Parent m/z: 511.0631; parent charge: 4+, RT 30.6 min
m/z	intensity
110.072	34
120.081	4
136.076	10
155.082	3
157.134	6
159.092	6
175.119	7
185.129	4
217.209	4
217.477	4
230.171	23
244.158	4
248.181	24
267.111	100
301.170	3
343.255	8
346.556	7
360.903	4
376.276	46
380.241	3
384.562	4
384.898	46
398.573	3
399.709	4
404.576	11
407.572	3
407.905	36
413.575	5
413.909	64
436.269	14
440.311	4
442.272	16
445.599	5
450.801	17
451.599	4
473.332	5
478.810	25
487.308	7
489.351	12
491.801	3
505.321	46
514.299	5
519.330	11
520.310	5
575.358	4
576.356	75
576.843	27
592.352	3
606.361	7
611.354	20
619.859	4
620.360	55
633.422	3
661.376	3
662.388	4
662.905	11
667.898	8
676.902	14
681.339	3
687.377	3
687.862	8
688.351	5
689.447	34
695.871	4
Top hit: [TMT6plex]-LK[TMT6plex]AEHDSILAEK[TMT6plex] 0.99
Modifications: a TMT 6/10/11-plex tag on the N-terminus, a TMT 6/10/11-plex tag on K2 and a TMT 6/10/11-plex tag on K12
Share of listed intensity explained: 69%
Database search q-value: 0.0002
Protein match: Threonine--tRNA ligase 1, cytoplasmic (Tars1, Q5XHY5)
Observed mass: 2040.223 Da
Residues the ladder does not order: K2-E4
Marked peaks:
110.072	H immonium
157.134	int LA-CO
185.129	int LA
230.171	cleaved tag
244.158	y2-H2O++
267.111	int EH
343.255	b1
346.556	b5+++
376.276	y1
384.898	b6+++
413.909	b7+++
450.801	b4++
451.599	b8+++
487.308	y2-H2O
505.321	y2
519.330	b5++
576.356	y3
576.843	b6++
611.354	b7-H2O++
620.360	b7++
667.898	b8-H2O++
676.902	b8++
689.447	y4

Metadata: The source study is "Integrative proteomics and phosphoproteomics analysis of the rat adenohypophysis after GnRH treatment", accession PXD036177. The sample under study is from Rattus norvegicus. The sample: material: adenohypophysis; multiplexed conditions: negative control and GnRH (gonadorelin) treated. The digestion used trypsin. The instrument was Q Exactive HF, and the fragmentation method was HCD.